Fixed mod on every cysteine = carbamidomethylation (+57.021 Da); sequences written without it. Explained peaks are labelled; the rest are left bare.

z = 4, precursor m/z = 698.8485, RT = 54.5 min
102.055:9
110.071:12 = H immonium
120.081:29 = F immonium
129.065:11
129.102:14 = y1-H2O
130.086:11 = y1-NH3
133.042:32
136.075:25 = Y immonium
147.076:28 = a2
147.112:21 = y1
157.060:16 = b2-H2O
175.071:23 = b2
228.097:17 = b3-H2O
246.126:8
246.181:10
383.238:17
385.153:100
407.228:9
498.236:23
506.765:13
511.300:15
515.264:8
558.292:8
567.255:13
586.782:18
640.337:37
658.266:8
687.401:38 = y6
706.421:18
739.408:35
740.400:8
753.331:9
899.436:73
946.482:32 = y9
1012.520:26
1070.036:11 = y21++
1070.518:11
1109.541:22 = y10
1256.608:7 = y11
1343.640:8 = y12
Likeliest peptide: SSASAIHPPGSLTTAASFYGSDPSDLKK
Posterior probability: 0.90
Modifications: none
Elemental formula: C122H190N32O43
Precursor error: -0.6 ppm
Intensity explained: 38%
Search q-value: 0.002
From protein: Microtubule-associated tumor suppressor candidate 2 homolog (Mtus2, Q3UHD3)
Species: Mus musculus
Observed mass: 2791.365 Da
Residues whose order the peaks leave open: A3-H7, P8-A16, G20-D22, P23-K27

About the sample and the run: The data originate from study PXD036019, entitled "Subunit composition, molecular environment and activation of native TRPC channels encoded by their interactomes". The study covers Mus musculus and Rattus norvegicus. Sample conditions: material: brain plasma membrane-enriched fraction; genotype: TRPC1 knockout; treatment: affinity purification with anti-TRPC1 antibodies (1A+1B); extract: solubilised in ComplexioLyte CL-91. Protease for the digest: trypsin.